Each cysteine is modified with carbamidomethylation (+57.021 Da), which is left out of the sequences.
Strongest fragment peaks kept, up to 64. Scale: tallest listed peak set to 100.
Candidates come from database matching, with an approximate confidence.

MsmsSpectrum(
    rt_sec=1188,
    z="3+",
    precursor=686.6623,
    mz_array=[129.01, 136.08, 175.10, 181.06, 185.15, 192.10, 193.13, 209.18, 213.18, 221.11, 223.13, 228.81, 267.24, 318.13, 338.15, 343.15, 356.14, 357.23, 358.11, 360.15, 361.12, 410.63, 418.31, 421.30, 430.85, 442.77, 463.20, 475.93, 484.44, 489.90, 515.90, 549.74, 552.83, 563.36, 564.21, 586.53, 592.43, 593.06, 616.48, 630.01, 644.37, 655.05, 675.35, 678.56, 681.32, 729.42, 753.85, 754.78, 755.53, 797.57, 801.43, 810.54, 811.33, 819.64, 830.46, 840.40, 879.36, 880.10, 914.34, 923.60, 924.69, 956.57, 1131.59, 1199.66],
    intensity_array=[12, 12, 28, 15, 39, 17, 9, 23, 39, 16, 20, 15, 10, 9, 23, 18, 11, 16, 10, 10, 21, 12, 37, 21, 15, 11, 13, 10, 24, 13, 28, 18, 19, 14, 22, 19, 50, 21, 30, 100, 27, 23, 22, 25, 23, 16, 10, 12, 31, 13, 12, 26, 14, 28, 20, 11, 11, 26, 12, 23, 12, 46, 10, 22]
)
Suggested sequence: LVAHESYPGHHTEHCRK, probability 98%
Modified residues: only the fixed ones; Elemental formula: C88H132N30O26S; Calculated mass: 2056.9650 Da; Precursor mass error: +0.0 ppm; Matched intensity: 36%; Backbone bonds with an ion: 11 of 16; Residues whose order the peaks leave open: L1-V2, S6-Y7, P8-G9, E13-H14, C15-R16
Fragment annotation:
y10^2: 630.01
y14^3: 592.43
b16^2: 956.57
b2: 213.18
a2: 185.15
y13^2: 819.64
y7^2: 484.44
y15^2: 923.60
b4: 421.30
y6: 830.46
y8^2: 552.83
y5: 729.42
y3: 463.20
y12^2: 754.78
y1-H2O: 129.01
imm. Y: 136.08

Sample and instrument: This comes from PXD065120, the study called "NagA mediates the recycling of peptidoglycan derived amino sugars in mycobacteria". organism=Mycolicibacterium smegmatis. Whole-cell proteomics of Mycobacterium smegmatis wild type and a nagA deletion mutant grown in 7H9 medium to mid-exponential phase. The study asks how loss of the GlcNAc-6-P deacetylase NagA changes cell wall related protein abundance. Sample details: material: whole cells; medium: Middlebrook 7H9; time: mid-exponential phase (OD600 0.8); genotype: nagA deletion mutant. Enzyme: trypsin. Spectrometer: Orbitrap Fusion. MS2 resolution: low (0.5 m/z tolerance).